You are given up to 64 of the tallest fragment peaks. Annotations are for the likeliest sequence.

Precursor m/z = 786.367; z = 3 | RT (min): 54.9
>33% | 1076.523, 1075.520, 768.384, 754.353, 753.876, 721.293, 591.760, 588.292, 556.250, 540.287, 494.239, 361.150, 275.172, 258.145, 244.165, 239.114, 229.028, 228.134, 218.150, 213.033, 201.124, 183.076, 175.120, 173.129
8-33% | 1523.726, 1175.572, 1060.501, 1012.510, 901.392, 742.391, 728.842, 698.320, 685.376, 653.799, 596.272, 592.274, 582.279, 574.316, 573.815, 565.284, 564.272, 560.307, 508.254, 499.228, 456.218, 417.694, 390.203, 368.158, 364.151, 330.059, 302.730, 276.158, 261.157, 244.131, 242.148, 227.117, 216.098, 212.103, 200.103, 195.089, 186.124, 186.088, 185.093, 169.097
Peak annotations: 275.172 y2; 540.287 y4; 1012.510 y8; 1175.572 y9; 588.292 y9^2; 1523.726 y12; 239.114 b2; 368.158 b3; 721.293 b6; 361.150 b6^2; 417.694 b7^2; 499.228 b8^2; 556.250 b9^2; 591.760 b10^2; 258.145 y2-17; 364.151 int(AYE); 508.254 int(EIHQ)
First choice: THEESHIYNAYETEIHQQK
Certainty: confident, 99%
Modifications: none; Molecular formula: C102H149N29O36; Calculated mass: 2356.0720 Da; Cleavages seen: 10 of 18; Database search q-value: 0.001; From protein: ZM domain-containing protein (hpo-34, K8FDY0); Protein's organism: Caenorhabditis elegans; Neutral mass: 2356.079 Da; Order not fixed by the main ion series: T1-H2, E4-H6, E12-I15, H16-Q17, Q18-K19

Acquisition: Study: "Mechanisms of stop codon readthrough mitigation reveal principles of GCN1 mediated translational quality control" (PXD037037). The study's record names Caenorhabditis elegans and Homo sapiens. Proteolysis was carried out with trypsin. The instrument in this experiment was Q Exactive HF; ions were fragmented by HCD.